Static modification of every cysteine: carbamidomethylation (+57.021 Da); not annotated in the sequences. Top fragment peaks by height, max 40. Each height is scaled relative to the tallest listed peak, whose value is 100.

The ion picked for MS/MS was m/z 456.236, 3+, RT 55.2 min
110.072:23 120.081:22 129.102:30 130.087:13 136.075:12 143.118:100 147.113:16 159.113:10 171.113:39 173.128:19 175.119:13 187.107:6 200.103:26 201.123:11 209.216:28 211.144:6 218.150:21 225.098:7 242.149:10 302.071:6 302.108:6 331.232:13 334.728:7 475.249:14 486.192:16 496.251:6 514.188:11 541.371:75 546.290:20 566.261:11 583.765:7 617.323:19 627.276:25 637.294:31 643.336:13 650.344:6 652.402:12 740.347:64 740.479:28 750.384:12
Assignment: HEEIGALAAAADAK
Estimated probability: 0.75
Could also be: HEEVAALAAAADAK (0.20)
More than one sequence is compatible with the scan.
Neutral mass: 1365.686 Da
What each peak is (first sequence): 110.07 (imm. H), 129.10 (y1-H2O), 130.09 (y1-NH3), 147.11 (y1), 201.12 (y2-NH3), 218.15 (y2), 242.15 (IGA internal), 475.25 (y5), 546.29 (y6), 566.26 (b5), 617.32 (y7), 637.29 (b6), 750.38 (b7)

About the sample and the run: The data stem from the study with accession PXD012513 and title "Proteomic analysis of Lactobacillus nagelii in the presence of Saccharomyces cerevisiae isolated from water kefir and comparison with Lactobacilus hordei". Sample conditions: organism: Liquorilactobacillus hordei; strain: TMW 1.1822; material: whole culture cells; treatment: none (single culture); time: 10 hour; medium: water kefir medium. Protease for the digest: trypsin. Acquisition: HCD on Q Exactive HF.